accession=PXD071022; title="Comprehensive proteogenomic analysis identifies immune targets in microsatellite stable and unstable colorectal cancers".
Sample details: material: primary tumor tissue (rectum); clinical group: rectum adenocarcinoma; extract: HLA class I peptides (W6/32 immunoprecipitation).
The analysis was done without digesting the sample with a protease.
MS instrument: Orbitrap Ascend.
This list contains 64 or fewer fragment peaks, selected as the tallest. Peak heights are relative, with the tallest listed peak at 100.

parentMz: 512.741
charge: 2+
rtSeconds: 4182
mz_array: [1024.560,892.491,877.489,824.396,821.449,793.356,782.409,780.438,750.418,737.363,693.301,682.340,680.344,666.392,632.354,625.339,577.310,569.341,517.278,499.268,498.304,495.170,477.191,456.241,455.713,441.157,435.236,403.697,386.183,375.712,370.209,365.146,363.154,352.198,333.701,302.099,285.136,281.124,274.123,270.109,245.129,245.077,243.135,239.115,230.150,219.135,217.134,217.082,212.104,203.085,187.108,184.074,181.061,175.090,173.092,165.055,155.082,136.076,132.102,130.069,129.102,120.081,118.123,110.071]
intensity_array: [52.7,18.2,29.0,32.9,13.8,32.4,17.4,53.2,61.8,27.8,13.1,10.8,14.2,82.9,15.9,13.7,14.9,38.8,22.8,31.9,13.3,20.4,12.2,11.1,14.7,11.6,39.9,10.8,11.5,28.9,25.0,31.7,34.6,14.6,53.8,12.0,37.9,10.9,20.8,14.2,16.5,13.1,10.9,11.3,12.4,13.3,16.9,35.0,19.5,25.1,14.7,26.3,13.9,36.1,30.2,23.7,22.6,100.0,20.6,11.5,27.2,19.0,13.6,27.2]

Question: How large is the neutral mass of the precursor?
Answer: 1023.467 Da, from (m/z − 1.00728) × 2.

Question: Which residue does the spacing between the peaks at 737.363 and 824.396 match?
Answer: The gap is 87.033, which matches serine (S), residue mass 87.032.

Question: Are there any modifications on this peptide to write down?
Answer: Modifications to report: none.

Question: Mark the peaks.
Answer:
m/z 110.071: imm. H
m/z 120.081: imm. F
m/z 132.102: y1+
m/z 136.076: imm. Y
m/z 173.092: a2+
m/z 270.109: b3-H2O+
m/z 352.198: y3-H2O+
m/z 370.209: y3+
m/z 386.183: int FHT
m/z 403.697: y7-H2O++
m/z 499.268: y4-H2O+
m/z 517.278: y4+
m/z 680.344: y5+
m/z 737.363: y6+
m/z 824.396: y7+

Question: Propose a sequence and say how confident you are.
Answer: EASGYFHTL
How sure: 99%

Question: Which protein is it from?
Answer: Phosphatidylinositide phosphatase SAC2 (INPP5F, Q9Y2H2), residues 700 to 708.

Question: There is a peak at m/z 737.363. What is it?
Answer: Peak m/z 737.363 -> y6+: the last 6 residues (GYFHTL), charge 1+.

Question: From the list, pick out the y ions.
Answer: y1, y3, y4, y5, y6 and y7.

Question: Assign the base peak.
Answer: Ion: imm. Y. m/z: 136.076. Corresponds to the immonium ion of tyrosine.